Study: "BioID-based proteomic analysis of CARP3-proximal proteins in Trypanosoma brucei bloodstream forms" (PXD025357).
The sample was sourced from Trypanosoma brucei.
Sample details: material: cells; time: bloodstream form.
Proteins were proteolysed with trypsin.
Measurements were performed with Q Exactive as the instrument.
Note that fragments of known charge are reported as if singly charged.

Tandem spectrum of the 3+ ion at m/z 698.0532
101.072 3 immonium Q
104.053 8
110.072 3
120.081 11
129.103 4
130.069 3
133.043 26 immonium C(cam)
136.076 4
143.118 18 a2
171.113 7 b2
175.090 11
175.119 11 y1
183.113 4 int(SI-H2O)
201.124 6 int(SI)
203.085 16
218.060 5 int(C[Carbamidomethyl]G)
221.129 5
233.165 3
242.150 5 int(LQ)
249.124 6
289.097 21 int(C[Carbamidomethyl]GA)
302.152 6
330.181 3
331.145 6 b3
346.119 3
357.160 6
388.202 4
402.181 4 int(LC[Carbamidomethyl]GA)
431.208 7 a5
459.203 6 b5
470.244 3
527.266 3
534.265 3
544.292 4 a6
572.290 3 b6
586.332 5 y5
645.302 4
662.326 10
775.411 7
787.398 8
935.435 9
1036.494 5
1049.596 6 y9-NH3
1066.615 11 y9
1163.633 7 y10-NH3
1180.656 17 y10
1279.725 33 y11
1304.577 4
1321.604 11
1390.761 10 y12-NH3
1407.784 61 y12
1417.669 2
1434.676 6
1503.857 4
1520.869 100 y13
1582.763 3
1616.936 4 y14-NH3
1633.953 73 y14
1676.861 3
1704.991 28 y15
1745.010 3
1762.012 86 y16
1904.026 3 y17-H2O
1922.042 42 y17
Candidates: {"GLC[Carbamidomethyl]GALLQVNPVQRPSINR": "99%"}
Theoretical neutral mass: 2091.1371 Da
Cleavages seen: 11 of 18
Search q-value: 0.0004
From protein: non-specific serine/threonine protein kinase (Tb03.3K10.210, Q57V67)
Residues: 253-271
Precursor neutral mass: 2091.138 Da
Stretches of unproven order: G1-L2, P11-R14, P15-N18